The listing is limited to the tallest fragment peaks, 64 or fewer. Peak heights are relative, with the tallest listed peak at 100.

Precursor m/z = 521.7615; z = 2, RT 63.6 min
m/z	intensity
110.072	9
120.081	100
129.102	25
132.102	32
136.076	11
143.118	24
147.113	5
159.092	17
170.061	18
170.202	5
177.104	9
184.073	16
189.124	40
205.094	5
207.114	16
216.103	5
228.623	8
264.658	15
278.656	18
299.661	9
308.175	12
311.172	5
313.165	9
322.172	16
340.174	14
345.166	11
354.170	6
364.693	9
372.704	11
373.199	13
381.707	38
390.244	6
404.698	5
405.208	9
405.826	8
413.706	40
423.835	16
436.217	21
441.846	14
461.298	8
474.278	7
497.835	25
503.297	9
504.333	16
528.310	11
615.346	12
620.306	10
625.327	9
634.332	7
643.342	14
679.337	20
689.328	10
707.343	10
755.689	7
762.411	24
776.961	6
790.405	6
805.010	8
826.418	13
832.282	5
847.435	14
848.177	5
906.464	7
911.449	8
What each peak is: 120.081 (imm F) | 132.102 (y1) | 189.124 (y2) | 345.166 (b6-H2O++) | 354.170 (b6++) | 405.208 (y4-H2O) | 620.306 (b5) | 679.337 (a6) | 689.328 (b6-H2O) | 707.343 (b6) | 790.405 (b7-CH4SO)
Leading candidate: KRM[Oxidation]GMSFGL
Confidence in the match: tentative
Other possibilities: KRMGM[Oxidation]SFGL, tentative
The doubt is over which residue is modified.
Species: Homo sapiens

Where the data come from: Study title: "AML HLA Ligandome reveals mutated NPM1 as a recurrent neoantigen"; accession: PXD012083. The sample under study is from Homo sapiens. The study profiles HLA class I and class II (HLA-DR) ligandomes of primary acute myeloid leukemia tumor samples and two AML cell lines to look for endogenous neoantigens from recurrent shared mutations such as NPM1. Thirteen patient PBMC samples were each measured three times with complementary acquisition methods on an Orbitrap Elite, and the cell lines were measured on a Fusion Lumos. The sample: material: peripheral blood mononuclear cells; clinical group: acute myeloid leukemia; extract: HLA-bound peptides (immunoprecipitation). Protease: none. Acquired with HCD fragmentation.